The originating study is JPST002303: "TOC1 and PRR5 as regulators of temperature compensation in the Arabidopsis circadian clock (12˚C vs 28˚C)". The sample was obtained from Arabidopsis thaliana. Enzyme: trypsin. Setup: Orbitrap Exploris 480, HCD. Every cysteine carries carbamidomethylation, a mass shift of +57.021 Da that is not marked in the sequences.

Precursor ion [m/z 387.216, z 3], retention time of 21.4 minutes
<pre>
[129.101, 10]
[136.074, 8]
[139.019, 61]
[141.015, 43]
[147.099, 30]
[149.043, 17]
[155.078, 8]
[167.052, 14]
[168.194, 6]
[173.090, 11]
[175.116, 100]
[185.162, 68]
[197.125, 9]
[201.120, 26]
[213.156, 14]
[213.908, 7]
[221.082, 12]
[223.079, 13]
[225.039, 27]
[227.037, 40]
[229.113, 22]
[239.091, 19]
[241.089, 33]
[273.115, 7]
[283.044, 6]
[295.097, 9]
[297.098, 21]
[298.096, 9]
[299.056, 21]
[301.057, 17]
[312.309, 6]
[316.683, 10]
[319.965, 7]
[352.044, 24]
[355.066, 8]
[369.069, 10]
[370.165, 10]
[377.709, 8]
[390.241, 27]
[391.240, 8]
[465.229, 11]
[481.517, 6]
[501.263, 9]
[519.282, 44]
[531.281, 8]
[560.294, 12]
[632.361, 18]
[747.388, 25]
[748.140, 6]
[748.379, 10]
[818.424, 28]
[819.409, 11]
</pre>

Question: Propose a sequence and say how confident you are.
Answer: LVEADIESKR, 99%

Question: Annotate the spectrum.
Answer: 175.116 is y1 | 390.241 is y3 | 519.282 is y4 | 632.361 is y5 | 316.683 is y5++ | 747.388 is y6 | 818.424 is y7 | 213.156 is b2 | 501.263 is y4-H2O | 465.229 is y8-H2O++ | 185.162 is a2

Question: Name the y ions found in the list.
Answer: y1, y3, y4, y5, y6 and y7.